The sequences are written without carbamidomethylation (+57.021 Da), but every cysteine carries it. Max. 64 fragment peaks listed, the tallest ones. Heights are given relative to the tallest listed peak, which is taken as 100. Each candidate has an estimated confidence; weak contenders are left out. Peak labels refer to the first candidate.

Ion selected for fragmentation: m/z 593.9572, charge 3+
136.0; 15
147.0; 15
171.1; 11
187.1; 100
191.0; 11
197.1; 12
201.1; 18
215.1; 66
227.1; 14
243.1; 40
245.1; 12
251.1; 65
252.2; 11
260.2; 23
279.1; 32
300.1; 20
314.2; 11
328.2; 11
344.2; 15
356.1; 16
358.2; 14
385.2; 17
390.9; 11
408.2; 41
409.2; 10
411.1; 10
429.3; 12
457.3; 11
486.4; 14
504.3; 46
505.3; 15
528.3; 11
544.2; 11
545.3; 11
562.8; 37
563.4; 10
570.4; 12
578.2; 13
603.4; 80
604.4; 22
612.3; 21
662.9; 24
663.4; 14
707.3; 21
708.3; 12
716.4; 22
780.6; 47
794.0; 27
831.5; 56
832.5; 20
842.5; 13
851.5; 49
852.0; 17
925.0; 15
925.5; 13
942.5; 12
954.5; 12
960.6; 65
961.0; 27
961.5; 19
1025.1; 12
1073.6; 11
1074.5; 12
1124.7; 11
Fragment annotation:
136.0	imm Y
147.0	y1
243.1	y2-NH3
251.1	a2
260.2	y2
279.1	b2
358.2	y3-NH3
408.2	b3
409.2	b3 13C
504.3	y4
505.3	y4 13C
578.2	b5
603.4	y5
604.4	y5 13C
707.3	b6
708.3	b6 13C
716.4	y6
831.5	y7
832.5	y7 13C
942.5	y8-H2O
960.6	y8
1073.6	y9
Peptide: DYEIGEIEDLVEDLK (very high)
Elemental formula: C78H122N16O31 | Precursor error: +2.0 ppm | Matched intensity: 44% | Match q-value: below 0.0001 | Protein match: A-type ATP synthase subunit I (Nmar_1693, A9A2R2) | Location: 88-102 | Species: Nitrosopumilus maritimus | Residues the ladder does not order: D1-Y2, I4-G5, E12-D13

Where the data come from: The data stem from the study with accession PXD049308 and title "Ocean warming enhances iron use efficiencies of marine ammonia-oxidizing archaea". Organism(s): Nitrosopumilus maritimus SCM1. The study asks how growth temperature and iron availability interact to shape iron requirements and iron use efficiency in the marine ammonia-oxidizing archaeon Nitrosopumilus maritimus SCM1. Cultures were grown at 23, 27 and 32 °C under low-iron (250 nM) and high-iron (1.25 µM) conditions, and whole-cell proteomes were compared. Recorded for this sample: strain: SCM1; material: whole cells; medium: trace metal clean medium with 1 mM ammonia. Proteins were digested with trypsin. The instrument was Orbitrap Fusion. The fragment scans are low resolution (about ±0.5 m/z).